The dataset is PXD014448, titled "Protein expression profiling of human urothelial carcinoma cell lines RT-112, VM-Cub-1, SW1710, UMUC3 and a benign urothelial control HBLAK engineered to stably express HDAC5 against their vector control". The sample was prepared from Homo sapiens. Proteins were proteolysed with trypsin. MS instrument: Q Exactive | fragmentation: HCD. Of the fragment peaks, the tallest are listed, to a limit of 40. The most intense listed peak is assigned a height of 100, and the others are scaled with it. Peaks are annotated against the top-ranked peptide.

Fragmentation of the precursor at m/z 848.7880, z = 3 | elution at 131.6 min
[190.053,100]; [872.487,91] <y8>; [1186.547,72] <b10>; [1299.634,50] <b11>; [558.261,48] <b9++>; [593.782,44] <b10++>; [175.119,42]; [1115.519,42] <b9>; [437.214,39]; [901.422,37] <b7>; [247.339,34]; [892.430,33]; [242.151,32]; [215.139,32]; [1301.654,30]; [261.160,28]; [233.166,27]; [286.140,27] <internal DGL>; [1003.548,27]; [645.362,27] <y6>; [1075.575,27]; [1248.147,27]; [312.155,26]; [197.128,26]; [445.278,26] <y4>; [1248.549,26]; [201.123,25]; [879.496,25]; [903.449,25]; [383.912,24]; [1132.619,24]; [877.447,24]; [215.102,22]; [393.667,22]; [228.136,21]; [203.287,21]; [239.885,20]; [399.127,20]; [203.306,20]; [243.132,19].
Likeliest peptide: [+57.0215]-LREC[+57.0215]DGLVDALIFIVQAEIGQK (speculative)